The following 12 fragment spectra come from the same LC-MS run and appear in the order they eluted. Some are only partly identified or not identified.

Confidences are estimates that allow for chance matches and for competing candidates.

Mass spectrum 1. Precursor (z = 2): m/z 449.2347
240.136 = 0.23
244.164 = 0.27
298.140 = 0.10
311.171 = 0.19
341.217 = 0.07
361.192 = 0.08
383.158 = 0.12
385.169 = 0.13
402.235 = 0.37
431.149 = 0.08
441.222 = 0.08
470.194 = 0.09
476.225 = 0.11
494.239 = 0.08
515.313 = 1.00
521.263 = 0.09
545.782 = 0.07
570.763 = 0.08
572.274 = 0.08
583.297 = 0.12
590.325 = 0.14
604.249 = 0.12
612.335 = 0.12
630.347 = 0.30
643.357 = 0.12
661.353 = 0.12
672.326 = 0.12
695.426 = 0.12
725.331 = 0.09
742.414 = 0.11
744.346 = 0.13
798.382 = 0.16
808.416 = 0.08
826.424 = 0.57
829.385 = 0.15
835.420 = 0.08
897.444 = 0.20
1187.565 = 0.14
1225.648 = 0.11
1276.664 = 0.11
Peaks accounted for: y2 = 244.164; y4 = 402.235; y5 = 515.313; y6 = 630.347; y8 = 826.424; b4 = 383.158; y6-H2O = 612.335; y8-H2O = 808.416; a3 = 240.136
Ranked matches:
1. AN[Ammonia-loss]VDISAPK (70%)
Neutral mass: 896.455 Da

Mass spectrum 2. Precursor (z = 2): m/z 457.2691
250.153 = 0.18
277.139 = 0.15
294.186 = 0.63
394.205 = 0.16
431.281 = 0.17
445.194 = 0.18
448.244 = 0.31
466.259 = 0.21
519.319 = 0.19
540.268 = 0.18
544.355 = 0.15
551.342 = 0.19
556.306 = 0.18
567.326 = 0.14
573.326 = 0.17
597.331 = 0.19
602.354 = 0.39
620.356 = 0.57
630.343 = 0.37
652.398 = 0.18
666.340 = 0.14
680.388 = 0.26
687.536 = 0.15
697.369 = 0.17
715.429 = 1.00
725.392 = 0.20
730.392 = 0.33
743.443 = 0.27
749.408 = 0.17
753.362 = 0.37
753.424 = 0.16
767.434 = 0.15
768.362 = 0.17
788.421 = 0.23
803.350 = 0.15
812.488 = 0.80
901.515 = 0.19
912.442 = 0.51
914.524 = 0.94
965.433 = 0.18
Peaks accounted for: y5 = 519.319; y6 = 602.354; y7 = 715.429; y8 = 812.488; b5 = 466.259; b7 = 680.388; b8 = 767.434; b3-H2O = 294.186; b8-H2O = 749.408
Ranked matches:
1. TPLT[Dehydrated]ATLSK (75%)
Neutral mass: 912.524 Da

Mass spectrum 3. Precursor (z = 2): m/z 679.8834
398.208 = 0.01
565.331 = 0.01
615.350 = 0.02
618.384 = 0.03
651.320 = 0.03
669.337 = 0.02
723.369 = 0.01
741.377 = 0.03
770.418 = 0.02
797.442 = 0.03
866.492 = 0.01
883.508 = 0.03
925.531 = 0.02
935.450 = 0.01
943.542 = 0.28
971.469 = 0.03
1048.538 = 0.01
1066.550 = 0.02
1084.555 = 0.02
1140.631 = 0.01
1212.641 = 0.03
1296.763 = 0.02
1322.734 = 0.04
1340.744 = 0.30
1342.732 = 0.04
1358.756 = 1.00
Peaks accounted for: y5 = 618.384; y8 = 943.542; y11++ = 615.350; b7 = 741.377; b9 = 971.469; b10 = 1084.555; b11 = 1212.641; y8-H2O = 925.531; b4-H2O = 398.208; b7-H2O = 723.369; b10-H2O = 1066.550; precursor = 1358.756
Ranked matches:
1. ETGKPLDETLKK (99%)
Theoretical neutral mass: 1357.7453 Da
Neutral mass: 1357.752 Da
Residues whose order the peaks leave open: T2-K4, P5-D7, E8-T9

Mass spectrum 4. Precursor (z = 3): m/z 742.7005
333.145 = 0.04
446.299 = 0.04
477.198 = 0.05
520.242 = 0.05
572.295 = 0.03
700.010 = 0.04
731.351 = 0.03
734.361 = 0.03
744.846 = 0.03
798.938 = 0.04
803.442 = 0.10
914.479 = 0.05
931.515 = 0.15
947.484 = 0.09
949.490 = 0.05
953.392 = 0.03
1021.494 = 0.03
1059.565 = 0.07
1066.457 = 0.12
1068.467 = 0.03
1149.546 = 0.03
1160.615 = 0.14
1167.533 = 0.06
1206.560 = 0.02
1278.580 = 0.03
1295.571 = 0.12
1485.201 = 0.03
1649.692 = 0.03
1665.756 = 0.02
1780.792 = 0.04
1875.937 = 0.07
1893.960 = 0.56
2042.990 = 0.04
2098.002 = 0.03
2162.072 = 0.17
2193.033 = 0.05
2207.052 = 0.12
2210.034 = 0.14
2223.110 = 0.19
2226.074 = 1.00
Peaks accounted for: y4 = 446.299; y7 = 803.442; y8 = 931.515; y9 = 1059.565; y10 = 1160.615; y17 = 1893.960; y17++ = 947.484; y19 = 2098.002; y19+++ = 700.010; b10 = 953.392; b10++ = 477.198; b11 = 1066.457; b12 = 1167.533; b13 = 1295.571; b16 = 1665.756; b17 = 1780.792; y8-NH3 = 914.479; y10-NH3++ = 572.295; y17-H2O = 1875.937; precursor = 2226.074
Ranked matches:
1. GAGM[Oxidation]P[Oxidation]GQHGQITQQELDTVVK (35%)
Neutral mass: 2225.080 Da

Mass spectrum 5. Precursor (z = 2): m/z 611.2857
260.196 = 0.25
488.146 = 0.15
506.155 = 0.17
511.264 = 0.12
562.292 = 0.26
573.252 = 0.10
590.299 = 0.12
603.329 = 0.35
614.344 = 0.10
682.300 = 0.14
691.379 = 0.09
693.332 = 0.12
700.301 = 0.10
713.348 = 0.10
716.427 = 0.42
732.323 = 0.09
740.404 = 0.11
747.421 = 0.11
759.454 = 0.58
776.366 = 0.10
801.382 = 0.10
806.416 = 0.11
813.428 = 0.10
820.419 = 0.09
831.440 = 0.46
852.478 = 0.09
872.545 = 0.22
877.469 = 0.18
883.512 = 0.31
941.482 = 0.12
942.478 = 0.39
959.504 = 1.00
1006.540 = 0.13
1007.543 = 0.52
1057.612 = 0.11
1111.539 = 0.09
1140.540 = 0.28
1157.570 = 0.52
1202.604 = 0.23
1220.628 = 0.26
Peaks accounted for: y2 = 260.196; y5 = 603.329; y6 = 716.427; y7 = 831.440; y8 = 959.504; b4 = 506.155; y7-H2O = 813.428; y8-H2O = 941.482; y8-NH3 = 942.478; b4-H2O = 488.146; b6-H2O = 700.301
Ranked matches:
1. N[Deamidated]M[Oxidation]QDLVEDLK (99%)
Theoretical neutral mass: 1220.5595 Da
Neutral mass: 1220.557 Da
Residues whose order the peaks leave open: N1-M2, V6-D8, L9-K10

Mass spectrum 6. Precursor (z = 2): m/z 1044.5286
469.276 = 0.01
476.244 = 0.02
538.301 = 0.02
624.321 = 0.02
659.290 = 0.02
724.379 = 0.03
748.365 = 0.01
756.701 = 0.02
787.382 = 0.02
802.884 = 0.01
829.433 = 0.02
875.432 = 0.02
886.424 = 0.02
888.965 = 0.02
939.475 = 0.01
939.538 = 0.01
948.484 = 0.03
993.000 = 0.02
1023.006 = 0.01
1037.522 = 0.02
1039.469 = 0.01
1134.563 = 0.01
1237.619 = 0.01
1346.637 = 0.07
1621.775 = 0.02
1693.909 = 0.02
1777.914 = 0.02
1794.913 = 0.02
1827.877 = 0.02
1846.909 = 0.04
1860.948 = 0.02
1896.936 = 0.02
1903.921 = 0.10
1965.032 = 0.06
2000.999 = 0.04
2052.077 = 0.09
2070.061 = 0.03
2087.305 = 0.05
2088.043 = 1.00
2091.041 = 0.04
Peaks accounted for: y6 = 659.290; y7 = 787.382; y14 = 1346.637; y20 = 1846.909; y21 = 1903.921; b6 = 469.276; b19 = 1693.909; b20 = 1794.913; b21++ = 948.484; y19-H2O++ = 886.424; b7-H2O = 538.301; b20-NH3 = 1777.914; b20-H2O++ = 888.965; b21-H2O++ = 939.475; precursor = 2088.043
Ranked matches:
1. AIGGGLSSVGGGSSTIKYTTTSS (90%)
Theoretical neutral mass: 2087.0382 Da
Neutral mass: 2087.043 Da
Residues whose order the peaks leave open: A1-I2, G4-L6, S7-V9, G10-I16, Y18-T19

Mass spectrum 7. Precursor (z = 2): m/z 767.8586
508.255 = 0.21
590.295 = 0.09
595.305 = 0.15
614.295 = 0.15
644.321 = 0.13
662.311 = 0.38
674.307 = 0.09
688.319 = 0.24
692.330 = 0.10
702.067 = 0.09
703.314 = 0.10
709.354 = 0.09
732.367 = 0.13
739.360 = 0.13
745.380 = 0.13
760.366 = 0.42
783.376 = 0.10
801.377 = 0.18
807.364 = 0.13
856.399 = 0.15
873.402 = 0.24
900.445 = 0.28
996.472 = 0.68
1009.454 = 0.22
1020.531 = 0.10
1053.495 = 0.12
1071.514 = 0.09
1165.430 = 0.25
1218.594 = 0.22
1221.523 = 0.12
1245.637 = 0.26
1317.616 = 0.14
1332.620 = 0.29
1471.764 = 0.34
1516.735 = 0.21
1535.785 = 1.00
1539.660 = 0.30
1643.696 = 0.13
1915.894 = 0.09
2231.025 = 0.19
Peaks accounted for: y6 = 662.311; y9 = 1009.454; b10 = 873.402; b12 = 1071.514; b13 = 1218.594; b14 = 1332.620; y7-H2O = 807.364; b7-H2O = 508.255; b9-H2O = 692.330; b12-H2O = 1053.495
Ranked matches:
1. GGPGSAVSPYPTFNPS (90%)
Theoretical neutral mass: 1533.7100 Da
Neutral mass: 1533.703 Da
Residues whose order the peaks leave open: G1-V7, S8-Y10, P11-T12, P15-S16

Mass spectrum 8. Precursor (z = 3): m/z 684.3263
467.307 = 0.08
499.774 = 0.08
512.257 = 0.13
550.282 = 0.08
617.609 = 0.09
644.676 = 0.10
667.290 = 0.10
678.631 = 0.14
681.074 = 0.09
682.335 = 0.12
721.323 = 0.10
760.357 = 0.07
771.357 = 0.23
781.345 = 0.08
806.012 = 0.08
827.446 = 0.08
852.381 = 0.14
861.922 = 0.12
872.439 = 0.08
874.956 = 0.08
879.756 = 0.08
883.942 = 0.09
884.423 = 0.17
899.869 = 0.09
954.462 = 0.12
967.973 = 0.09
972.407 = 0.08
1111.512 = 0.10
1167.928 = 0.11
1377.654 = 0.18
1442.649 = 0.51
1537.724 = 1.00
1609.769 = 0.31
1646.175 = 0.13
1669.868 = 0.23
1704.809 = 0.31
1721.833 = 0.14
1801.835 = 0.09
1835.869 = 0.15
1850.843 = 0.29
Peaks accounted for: y12++ = 721.323; y14++ = 852.381; y15 = 1850.843
Ranked matches:
1. SIFYVPDMKPSM[Dioxidation]FDVSR (20%)
2. SIFYVPDM[Dioxidation]KPSMFDVSR (15%)
The site of the modification is ambiguous.
Neutral mass: 2049.957 Da

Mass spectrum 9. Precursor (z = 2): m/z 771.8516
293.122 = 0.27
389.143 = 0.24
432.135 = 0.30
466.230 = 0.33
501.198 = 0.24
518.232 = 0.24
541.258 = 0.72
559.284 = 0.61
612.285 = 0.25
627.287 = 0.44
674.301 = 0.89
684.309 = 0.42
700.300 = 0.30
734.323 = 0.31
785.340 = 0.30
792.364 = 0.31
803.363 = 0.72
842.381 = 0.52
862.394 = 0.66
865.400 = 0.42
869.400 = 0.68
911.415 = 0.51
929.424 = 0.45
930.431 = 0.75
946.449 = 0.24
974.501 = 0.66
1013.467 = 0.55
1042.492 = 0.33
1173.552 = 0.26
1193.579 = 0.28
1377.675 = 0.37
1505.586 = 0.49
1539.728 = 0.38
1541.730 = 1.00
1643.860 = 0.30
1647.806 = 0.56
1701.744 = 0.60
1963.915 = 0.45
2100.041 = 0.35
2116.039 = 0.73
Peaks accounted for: y3 = 501.198; y7 = 869.400; b7 = 674.301; b9 = 842.381; b10 = 929.424; b11 = 1042.492; b6-H2O = 541.258; b10-H2O = 911.415; int(PASLW[Trp->Kynurenin]) = 559.284
Ranked matches:
1. ASAETVDPASLW[Trp->Kynurenin]EY (40%)
Neutral mass: 1541.689 Da

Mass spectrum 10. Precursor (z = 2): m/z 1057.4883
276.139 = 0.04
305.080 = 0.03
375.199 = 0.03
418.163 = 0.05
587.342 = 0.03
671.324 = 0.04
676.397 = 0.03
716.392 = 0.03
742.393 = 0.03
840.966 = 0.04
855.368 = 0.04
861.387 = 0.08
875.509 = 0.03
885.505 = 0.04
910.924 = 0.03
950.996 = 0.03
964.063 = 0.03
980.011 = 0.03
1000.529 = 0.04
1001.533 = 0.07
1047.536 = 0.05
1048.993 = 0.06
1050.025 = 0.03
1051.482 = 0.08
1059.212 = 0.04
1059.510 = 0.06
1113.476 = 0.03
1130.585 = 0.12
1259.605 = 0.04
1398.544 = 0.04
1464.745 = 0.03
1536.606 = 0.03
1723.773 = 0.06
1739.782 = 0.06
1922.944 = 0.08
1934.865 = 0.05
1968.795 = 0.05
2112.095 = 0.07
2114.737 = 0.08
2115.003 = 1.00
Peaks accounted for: y5 = 587.342; y6 = 716.392; y9 = 1001.533; y10 = 1130.585; y11 = 1259.605; y14 = 1739.782; b2 = 276.139; b3 = 375.199; b6 = 855.368; y14-H2O++ = 861.387; y15-H2O++ = 910.924; precursor-NH3++ = 1048.993
Ranked matches:
1. FQVW[Oxidation]DYEEGEVEALLDR (40%)
Neutral mass: 2112.962 Da

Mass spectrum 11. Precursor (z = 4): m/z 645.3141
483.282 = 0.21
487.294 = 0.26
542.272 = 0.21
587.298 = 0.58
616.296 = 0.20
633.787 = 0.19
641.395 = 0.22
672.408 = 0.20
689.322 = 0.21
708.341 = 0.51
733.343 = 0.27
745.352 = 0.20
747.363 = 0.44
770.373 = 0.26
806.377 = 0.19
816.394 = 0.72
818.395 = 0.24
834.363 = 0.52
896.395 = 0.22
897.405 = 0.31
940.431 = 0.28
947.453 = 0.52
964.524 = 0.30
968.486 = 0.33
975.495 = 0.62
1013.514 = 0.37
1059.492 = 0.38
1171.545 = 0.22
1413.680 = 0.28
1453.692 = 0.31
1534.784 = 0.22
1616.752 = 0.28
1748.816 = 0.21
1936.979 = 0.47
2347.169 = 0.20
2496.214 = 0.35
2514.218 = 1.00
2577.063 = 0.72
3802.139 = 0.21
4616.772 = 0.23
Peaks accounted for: y6 = 745.352; y7 = 816.394; b8 = 834.363; b9 = 947.453; b8-CH4SO = 770.373; b14-H2O = 1616.752; a8 = 806.377
Ranked matches:
1. SM[Oxidation]GGKEDLIW[Dioxidation]ELLNQAQEHFGK (30%)
Neutral mass: 2577.227 Da

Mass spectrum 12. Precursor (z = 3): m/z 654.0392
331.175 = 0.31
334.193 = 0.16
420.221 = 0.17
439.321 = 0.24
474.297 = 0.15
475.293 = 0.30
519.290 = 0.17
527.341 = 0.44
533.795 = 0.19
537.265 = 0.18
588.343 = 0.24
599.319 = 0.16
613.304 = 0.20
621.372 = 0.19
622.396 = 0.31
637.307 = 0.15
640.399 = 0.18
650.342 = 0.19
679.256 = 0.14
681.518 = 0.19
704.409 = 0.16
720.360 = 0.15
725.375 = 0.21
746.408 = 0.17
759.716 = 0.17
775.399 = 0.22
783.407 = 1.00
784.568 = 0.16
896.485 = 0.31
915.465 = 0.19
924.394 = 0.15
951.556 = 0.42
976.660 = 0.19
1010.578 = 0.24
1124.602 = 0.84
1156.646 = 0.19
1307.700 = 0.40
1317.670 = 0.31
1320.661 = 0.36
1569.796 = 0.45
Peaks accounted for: y3 = 420.221; y4 = 519.290; y6 = 783.407; y7 = 896.485; y9 = 1124.602; b4 = 439.321; b6 = 640.399; b9 = 951.556; y2-H2O = 331.175; b6-H2O = 622.396
Ranked matches:
1. LLIVSNPVDILTYVAW[Oxidation]K (75%)
Neutral mass: 1959.096 Da

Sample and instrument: The sample was prepared from Homo sapiens. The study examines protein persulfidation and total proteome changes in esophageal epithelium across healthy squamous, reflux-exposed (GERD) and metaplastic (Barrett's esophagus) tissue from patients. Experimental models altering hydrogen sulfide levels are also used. The sample: material: esophageal biopsy. Proteins were proteolysed with trypsin. Spectra were acquired on timsTOF Pro 2.